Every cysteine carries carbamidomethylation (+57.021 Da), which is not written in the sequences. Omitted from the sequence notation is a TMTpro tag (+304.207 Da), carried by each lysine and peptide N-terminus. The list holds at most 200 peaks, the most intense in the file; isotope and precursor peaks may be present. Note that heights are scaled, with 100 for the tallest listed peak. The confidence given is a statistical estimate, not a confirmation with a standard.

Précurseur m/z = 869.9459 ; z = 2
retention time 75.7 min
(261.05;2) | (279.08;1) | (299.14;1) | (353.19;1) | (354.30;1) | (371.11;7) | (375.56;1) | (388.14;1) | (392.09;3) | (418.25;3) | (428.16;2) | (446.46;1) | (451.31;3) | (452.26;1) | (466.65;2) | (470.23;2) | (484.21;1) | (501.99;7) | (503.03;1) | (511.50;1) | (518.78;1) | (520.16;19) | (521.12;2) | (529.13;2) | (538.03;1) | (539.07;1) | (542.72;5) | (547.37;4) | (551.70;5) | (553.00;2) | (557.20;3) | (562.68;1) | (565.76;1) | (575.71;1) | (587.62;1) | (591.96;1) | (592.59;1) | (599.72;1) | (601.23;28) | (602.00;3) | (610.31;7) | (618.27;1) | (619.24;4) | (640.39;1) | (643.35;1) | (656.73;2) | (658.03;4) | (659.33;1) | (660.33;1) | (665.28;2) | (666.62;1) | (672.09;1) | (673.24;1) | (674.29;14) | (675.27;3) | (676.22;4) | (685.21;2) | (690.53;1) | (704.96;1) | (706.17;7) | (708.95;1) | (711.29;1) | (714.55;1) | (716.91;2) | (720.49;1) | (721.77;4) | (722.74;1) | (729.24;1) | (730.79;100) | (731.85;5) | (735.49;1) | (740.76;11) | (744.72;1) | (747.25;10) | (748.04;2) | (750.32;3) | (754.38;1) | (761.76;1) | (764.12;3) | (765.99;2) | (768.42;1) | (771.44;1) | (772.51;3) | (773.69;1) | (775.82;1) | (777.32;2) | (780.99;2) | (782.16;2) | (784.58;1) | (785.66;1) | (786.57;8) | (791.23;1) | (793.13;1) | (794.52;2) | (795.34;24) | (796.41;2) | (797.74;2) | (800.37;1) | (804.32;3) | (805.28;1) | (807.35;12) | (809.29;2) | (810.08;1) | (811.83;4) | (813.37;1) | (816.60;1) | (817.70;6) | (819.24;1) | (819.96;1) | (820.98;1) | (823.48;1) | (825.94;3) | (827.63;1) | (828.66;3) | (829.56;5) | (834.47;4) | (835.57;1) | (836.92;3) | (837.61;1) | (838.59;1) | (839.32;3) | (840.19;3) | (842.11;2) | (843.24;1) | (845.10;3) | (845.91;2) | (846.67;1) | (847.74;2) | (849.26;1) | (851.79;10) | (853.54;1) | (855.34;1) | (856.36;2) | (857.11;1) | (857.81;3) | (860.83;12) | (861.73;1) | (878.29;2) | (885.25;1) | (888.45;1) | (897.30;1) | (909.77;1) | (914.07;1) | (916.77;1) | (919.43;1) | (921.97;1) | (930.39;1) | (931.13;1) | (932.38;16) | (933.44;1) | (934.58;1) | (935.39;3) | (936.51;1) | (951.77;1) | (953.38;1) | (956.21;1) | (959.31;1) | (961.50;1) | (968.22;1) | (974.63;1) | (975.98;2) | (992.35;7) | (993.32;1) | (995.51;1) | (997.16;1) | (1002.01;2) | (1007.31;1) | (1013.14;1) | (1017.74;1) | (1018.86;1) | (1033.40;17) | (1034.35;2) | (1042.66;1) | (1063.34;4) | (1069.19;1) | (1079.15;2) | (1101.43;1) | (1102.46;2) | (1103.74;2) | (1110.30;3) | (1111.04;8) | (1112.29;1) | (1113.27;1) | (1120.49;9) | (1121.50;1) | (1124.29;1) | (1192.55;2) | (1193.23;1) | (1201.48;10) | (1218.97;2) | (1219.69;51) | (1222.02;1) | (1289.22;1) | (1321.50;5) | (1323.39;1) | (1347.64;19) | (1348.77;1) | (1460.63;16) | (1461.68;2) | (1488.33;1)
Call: LEEAGGATSVQIEM (very strong, 99%)
Modifications: only the fixed ones
Chemical formula: C67[13C]7H124N16[15N]2O27S
Theoretical neutral mass: 1737.8780 Da
Error: -0.4 ppm
Share of listed intensity explained: 38%
Bond coverage: 11 of 13
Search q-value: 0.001
Measured neutral mass: 1737.877 Da
Residues the ladder does not order: G6-A7, E13-M14
Peak labels: 1219.69 [b10], 601.23 [y5-H2O], 520.16 [y4], 1347.64 [b11], 1033.40 [b8], 1460.63 [b12], 932.38 [b7], 860.83 [precursor-H2O++], 807.35 [y7], 747.25 [b4], 1201.48 [b10-H2O], 1120.49 [b9], 706.17 [y6], 992.35 [y10], 1321.50 [y13], 619.24 [y5], 676.22 [b3], 547.37 [b2], 1063.34 [y11], 804.32 [b5], 392.09 [y3], 935.39 [y9], 418.25 [b1], 1102.46 [b9-H2O], 1034.35 [b8 iso1], 1461.68 [b12 iso1], 521.12 [y4 iso1], 993.32 [y10 iso1], 933.44 [b7 iso1], 936.51 [y9 iso1], 1348.77 [b11 iso1], 805.28 [b5 iso1], 1121.50 [b9 iso1]

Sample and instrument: The biological material was derived from Homo sapiens. The study asks how extracellular matrix remodelling in heart failure changes the RNA-binding protein hnRNPC, its localisation to the sarcomeric Z-disk, and alternative splicing. The proteomics part uses hnRNPC immunoprecipitation and TMT-labelled quantitative proteomics. Protease used: trypsin. Setup: Orbitrap Fusion Lumos, CID. Low-resolution MS/MS; allow 0.5 m/z on fragment masses.